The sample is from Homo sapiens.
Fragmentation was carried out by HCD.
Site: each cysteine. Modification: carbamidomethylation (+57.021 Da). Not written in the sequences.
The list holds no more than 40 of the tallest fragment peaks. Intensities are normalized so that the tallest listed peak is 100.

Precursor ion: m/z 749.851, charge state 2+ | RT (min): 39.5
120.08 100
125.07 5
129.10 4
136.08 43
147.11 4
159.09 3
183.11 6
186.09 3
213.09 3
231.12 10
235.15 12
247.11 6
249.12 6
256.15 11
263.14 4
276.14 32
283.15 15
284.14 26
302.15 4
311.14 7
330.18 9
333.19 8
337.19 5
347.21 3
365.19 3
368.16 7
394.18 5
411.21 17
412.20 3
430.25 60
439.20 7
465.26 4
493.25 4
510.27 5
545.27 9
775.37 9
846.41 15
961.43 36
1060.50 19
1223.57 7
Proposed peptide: AGFYVDATEDPWK - 0.99
PTMs: none; Elemental formula: C70H95N15O22; Monoisotopic mass: 1497.6776 Da; Residues the ladder does not order: A1-F3, T8-E9
Assigned peaks:
mz,ion
147.11,y1
333.19,y2
430.25,y3
545.27,y4
775.37,y6
846.41,y7
961.43,y8
1060.50,y9
1223.57,y10
276.14,b3
439.20,b4
129.10,y1-H2O
411.21,a4
213.09,int. DP
235.15,int. YV-CO
256.15,int. PW-CO
263.14,int. YV
283.15,int. FY-CO
284.14,int. PW
311.14,int. FY
368.16,int. GFY
120.08,imm F
136.08,imm Y
159.09,imm W